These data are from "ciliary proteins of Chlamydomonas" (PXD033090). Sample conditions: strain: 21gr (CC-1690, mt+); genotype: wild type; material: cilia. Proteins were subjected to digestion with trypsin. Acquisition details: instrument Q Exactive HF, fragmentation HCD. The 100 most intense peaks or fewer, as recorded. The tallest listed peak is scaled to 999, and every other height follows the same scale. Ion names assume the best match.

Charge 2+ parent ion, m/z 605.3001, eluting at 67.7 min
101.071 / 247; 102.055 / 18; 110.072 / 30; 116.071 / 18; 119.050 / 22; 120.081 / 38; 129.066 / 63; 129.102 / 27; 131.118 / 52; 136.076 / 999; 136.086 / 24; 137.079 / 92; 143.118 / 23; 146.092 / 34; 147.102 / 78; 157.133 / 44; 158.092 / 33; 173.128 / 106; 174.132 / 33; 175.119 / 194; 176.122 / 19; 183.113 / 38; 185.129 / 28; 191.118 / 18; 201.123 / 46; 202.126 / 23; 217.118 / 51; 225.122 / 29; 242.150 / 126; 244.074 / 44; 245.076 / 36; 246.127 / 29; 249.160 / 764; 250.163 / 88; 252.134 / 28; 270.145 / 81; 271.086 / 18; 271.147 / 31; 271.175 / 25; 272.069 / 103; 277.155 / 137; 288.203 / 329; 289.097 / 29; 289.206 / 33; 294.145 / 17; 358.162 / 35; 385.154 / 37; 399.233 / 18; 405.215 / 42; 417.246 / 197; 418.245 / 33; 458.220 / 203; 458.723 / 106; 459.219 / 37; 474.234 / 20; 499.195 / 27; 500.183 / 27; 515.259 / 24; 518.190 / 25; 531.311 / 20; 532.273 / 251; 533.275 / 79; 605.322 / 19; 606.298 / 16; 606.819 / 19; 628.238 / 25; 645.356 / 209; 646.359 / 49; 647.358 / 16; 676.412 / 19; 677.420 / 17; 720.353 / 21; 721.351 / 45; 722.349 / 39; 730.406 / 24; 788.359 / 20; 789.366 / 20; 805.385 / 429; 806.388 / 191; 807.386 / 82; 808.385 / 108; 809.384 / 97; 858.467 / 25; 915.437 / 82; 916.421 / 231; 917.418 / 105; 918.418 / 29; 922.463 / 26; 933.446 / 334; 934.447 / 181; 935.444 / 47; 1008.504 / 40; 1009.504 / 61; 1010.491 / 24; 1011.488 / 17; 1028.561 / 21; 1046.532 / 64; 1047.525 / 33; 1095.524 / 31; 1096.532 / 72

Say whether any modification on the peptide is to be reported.
Yes, this peptide carries carbamidomethylation on C4.

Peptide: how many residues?
A total of 9 residues.

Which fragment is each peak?
  175.119 y1
  288.203 y2
  417.246 y3
  532.273 y4
  645.356 y5
  805.385 y6
  933.446 y7
  1046.532 y8
  277.155 b2
  405.215 b3
  158.092 y1-NH3
  271.175 y2-NH3
  399.233 y3-H2O
  788.359 y6-NH3
  915.437 y7-H2O
  916.421 y7-NH3
  458.220 y7-H2O++
  515.259 y8-NH3++
  249.160 a2
  242.150 LQ internal
  245.076 DE internal
  289.097 QC(+57.02) internal
  358.162 IDE internal
  518.190 C(+57.02)IDE internal
  101.071 imm. Q
  102.055 imm. E
  136.076 imm. Y
  137.079 imm. Y isotope
  176.122 y1 isotope
  250.163 a2 isotope
  289.206 y2 isotope
  418.245 y3 isotope
  458.723 y7-H2O++ isotope
  533.275 y4 isotope
  646.359 y5 isotope
  647.358 y5 2nd isotope
  789.366 y6-NH3 isotope
  806.388 y6 isotope
  807.386 y6 2nd isotope
  917.418 y7-NH3 isotope
  918.418 y7-NH3 2nd isotope
  934.447 y7 isotope
  935.444 y7 2nd isotope

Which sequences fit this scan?
YLQC(+57.02)IDEIR, 99%

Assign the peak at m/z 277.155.
Assignment for m/z 277.155: b2, i.e. the first 2 residues (YL), charge 1+.